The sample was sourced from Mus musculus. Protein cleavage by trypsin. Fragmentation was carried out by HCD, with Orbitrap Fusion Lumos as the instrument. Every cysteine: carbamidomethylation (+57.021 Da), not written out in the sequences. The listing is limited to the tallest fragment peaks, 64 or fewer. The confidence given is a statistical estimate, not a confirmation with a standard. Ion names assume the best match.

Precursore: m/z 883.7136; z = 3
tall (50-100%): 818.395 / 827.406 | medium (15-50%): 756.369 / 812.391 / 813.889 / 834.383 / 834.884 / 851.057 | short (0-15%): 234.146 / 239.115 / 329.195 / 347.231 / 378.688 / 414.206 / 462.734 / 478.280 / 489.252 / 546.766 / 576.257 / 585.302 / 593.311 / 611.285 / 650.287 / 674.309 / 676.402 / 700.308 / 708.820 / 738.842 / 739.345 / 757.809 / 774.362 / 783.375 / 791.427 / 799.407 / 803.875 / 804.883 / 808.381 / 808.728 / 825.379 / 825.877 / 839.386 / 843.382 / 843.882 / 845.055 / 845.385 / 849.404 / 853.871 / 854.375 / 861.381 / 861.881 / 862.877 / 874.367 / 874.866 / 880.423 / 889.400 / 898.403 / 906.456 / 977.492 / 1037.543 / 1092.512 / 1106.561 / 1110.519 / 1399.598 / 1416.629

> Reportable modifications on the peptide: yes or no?
Affirmative: phosphorylation on S11 and phosphorylation on S13.

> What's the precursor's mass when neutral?
2648.119 Da; that is (m/z − 1.00728) times 3.

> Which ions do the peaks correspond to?
234.146 y2, 329.195 b3, 347.231 y3, 378.688 b7(2+), 414.206 b8(2+), 462.734 b9(2+), 489.252 y9(2+), 546.766 y10(2+), 611.285 y11(2+), 674.309 y13-98(2+), 676.402 y6, 739.345 b7-17, 756.369 b7, 757.809 y14-98(2+), 791.427 y7, 799.407 a8, 827.406 b8, 851.057 prec-98(3+), 862.877 y16-98(2+), 898.403 y17-98(2+), 906.456 y8, 977.492 y9, 1037.543 b10, 1106.561 b11-98

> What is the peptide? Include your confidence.
1) TARPNSEAPLS(ph)GS(ph)EDADDSNKLSK - near certain, 99%

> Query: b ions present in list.
b3, b7, b8, b9 and b10.

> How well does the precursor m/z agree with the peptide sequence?
The calculated m/z comes out at 883.7074, for an error of +7.0 ppm.

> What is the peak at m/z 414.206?
Ion: b8(2+). m/z: 414.206. Corresponds to the first 8 residues (TARPNSEA), charge 2+.